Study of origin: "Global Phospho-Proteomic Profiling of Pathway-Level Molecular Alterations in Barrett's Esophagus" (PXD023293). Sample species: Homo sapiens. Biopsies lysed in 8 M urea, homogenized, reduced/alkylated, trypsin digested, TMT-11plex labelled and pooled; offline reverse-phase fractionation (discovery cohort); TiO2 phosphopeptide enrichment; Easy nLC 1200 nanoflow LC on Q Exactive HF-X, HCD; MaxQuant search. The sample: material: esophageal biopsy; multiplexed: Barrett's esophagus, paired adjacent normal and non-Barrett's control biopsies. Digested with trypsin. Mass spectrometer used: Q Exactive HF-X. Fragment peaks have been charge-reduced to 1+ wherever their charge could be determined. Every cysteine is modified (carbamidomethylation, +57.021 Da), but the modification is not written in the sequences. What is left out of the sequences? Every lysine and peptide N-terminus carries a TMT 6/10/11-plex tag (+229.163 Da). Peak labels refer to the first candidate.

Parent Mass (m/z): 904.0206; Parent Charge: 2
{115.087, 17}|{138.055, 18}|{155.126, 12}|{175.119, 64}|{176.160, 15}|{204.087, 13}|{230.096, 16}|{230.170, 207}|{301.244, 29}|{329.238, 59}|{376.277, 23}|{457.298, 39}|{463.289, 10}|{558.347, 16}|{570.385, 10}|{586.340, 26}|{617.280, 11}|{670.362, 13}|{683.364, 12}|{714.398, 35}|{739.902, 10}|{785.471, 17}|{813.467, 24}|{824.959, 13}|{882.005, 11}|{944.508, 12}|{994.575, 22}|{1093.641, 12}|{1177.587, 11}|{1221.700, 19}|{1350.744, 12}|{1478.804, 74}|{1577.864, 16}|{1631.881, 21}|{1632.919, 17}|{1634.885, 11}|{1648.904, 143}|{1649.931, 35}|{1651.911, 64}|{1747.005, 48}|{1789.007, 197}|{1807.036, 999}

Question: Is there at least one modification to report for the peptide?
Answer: No, none to report.

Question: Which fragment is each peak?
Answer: 175.119 [y1 +R] | 994.575 [y6] | 1093.641 [y7 +V] | 1221.700 [y8 +Q] | 1350.744 [y9 +E] | 1478.804 [y10 +Q] | 739.902 [y10++] | 329.238 [b1 +V] | 457.298 [b2 +Q] | 586.340 [b3 +E] | 714.398 [b4 +Q] | 813.467 [b5 +V] | 944.508 [b6 +M] | 1632.919 [b10] | 301.244 [a1] | 558.347 [a3] | 785.471 [a5] | 1807.036 [parent] | 230.170 [intact tag]

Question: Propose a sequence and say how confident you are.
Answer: VQEQVMMTVKR
Est. probability: 99%